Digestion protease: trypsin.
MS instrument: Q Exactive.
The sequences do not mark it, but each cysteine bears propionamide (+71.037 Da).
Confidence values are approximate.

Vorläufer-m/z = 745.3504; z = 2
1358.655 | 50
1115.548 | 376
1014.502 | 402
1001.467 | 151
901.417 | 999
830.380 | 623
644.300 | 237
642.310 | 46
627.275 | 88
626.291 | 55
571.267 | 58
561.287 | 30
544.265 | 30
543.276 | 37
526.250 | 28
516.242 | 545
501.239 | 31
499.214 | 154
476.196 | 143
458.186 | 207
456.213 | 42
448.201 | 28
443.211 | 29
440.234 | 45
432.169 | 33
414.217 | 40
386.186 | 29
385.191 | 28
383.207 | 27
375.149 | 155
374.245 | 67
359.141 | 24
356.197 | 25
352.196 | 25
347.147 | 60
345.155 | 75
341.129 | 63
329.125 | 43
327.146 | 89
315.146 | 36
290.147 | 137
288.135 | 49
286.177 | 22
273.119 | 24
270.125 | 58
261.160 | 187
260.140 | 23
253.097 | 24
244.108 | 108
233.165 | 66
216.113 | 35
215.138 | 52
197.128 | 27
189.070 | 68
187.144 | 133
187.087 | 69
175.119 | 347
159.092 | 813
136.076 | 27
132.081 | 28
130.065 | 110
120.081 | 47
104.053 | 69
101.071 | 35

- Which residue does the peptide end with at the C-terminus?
  Arginine (R).

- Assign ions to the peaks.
  175.12	y1
290.15	y2
516.24	y4
644.30	y5
830.38	y6
901.42	y7
1014.50	y8
1115.55	y9
1358.66	y11
189.07	b2
375.15	b3
476.20	b4
273.12	y2-NH3
499.21	y4-NH3
626.29	y5-H2O
627.28	y5-NH3
458.19	b4-H2O
571.27	b5-H2O
642.31	b6-H2O
448.20	a4
187.14	int TI-CO
197.13	int TI-H2O
215.14	int TI
216.11	int GW-CO
244.11	int GW
260.14	int WT-CO
270.13	int WT-H2O
286.18	int TIA
288.14	int WT
315.15	int WQ
327.15	int GWT-H2O
345.16	int GWT
386.19	int AWQ
101.07	Q immonium
104.05	M immonium
159.09	W immonium

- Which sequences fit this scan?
  MGWTIAWQPEDR, near certain, 99%

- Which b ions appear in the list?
  b2, b3 and b4.

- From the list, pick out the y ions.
  y1, y2, y4, y5, y6, y7, y8, y9 and y11.

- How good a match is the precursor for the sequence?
  The theoretical m/z is 745.3483, which gives an error of +2.9 ppm.

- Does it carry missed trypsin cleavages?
  Zero.